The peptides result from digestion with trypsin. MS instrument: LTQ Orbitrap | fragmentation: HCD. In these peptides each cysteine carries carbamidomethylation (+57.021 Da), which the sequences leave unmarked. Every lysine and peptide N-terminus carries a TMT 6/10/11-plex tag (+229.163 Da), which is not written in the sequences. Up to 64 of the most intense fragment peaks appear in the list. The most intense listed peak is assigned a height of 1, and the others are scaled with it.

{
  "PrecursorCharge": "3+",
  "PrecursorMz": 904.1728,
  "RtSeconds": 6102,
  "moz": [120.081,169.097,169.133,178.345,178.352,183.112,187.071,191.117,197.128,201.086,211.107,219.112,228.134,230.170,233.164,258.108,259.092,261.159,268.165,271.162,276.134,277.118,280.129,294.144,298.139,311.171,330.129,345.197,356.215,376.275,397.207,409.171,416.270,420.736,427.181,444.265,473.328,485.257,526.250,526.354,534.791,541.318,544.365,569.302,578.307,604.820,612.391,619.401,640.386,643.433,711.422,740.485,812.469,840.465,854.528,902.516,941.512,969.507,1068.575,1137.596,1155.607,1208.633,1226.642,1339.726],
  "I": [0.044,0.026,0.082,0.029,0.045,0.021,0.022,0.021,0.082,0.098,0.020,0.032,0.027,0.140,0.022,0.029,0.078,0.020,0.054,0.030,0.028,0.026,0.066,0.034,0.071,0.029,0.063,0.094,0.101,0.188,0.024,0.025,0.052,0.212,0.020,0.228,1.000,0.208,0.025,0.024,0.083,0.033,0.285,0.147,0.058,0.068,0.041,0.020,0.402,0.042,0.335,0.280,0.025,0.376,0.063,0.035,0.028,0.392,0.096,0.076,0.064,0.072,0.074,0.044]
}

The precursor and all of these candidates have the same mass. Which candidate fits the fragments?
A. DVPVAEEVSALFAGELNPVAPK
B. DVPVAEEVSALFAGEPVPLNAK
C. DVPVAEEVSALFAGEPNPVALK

A, i.e. DVPVAEEVSALFAGELNPVAPK. Matched b and y ions stand at 17 for A, 12 for B and 12 for C.

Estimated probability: 99%
Peaks accounted for: y1 376.275, y2 473.328, y3 544.365, y4 643.433, y5 740.485, y6 854.528, b1 345.197, b2 444.265, b3 541.318, b4 640.386, b5 711.422, b6 840.465, b7 969.507, b8 1068.575, b9 1155.607, b10 1226.642, b11 1339.726, y3-H2O 526.354, b9-H2O 1137.596, b10-H2O 1208.633, a2 416.270, a4 612.391, a6 812.469, a7 941.512, internal AP 169.097, internal VP-CO 169.133, internal GE 187.071, internal FA-CO 191.117, internal VP 197.128, internal AE 201.086, internal FA 219.112, internal LN 228.134, internal LF-CO 233.164, internal AGE 258.108, internal EE 259.092, internal LF 261.159, internal PVA 268.165, internal FAG 276.134, internal NPV 311.171, internal AEE 330.129, internal PVAE 397.207, internal PVAEE 526.250, imm F 120.081, cleaved tag 230.170